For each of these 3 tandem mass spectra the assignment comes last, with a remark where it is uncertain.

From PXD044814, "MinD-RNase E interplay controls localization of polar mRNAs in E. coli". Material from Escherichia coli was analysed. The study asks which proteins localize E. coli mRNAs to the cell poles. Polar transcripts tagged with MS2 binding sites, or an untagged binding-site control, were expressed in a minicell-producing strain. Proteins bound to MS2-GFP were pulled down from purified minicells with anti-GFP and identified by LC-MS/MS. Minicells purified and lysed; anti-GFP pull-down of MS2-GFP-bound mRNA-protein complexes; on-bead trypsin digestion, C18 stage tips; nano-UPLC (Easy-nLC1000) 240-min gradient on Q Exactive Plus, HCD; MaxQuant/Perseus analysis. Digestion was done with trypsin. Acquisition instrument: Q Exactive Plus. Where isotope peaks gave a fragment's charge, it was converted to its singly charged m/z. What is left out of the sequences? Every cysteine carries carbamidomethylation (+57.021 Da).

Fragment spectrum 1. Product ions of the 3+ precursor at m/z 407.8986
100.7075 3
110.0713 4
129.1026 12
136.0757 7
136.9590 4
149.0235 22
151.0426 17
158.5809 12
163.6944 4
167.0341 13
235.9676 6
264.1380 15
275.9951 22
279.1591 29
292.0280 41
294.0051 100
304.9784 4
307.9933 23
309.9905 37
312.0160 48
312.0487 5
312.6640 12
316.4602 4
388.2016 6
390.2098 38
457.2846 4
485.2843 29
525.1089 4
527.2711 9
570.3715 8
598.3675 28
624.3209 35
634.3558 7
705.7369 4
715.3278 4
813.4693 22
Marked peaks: 390.2098 y4 | 527.2711 y5 | 264.1380 y5++ | 624.3209 y6 | 312.6640 y6++ | 485.2843 b5 | 598.3675 b6 | 570.3715 a6 | 110.0713 immonium H
Interpretation: RGATVLPHGTGR, 0.85
Elemental formula: C51H88N20O15
Matched intensity: 28%
Source protein: Large ribosomal subunit protein uL1 (rplA, P0A7L2)
Cleavage: one end was not made by the enzyme

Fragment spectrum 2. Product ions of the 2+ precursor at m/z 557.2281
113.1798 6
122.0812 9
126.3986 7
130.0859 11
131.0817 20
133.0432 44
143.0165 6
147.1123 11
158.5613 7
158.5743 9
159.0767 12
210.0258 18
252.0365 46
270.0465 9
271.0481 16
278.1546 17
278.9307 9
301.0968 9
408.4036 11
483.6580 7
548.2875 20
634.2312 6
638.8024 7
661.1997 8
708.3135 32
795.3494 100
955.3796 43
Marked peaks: 147.1123 y1 | 278.1546 y2 | 548.2875 y5 | 708.3135 y6 | 795.3494 y7 | 955.3796 y8 | 159.0767 b2 | 130.0859 y1-NH3 | 301.0968 b3-H2O | 131.0817 a2 | 133.0432 immonium C(cam)
Interpretation: ASCSCGNVMK, 0.99
Elemental formula: C41H72N14O16S3
Matched intensity: 64%
Source protein: Large ribosomal subunit protein bL31 (rpmE, P0A7N0)
Cleavage: one end was not made by the enzyme

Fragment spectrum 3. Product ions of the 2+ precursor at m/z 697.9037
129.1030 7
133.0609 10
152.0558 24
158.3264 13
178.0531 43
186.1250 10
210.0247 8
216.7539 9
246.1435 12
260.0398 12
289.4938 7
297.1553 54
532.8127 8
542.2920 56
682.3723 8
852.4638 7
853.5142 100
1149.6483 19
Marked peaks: 133.0609 y1 | 246.1435 y2 | 542.2920 y5 | 853.5142 b9 | 1149.6483 b12 | 297.1553 int(PAQ)
Interpretation: KVVADIAGVPAQIN, 0.60